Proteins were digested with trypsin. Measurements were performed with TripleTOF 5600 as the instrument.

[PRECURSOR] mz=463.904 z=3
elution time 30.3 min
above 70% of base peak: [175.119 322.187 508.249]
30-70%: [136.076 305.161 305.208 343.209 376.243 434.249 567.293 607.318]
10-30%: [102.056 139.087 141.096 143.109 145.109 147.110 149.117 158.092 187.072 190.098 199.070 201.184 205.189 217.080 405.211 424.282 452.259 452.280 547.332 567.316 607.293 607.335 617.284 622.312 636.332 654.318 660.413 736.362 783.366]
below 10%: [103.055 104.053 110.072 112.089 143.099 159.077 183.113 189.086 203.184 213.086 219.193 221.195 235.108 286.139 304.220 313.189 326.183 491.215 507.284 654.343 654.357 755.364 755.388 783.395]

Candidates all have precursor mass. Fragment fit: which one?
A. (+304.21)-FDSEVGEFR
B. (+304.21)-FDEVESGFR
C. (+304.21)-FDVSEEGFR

(A)

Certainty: 90%
Interpreted peaks:
175.119,y1
322.187,y2
508.249,y4
607.318,y5
736.362,y6
452.280,b1
567.316,b2
654.343,b3
783.395,b4
158.092,y1-17
305.161,y2-17
636.332,b3-18
424.282,a1
755.388,a4
286.139,int EVG
102.056,imm E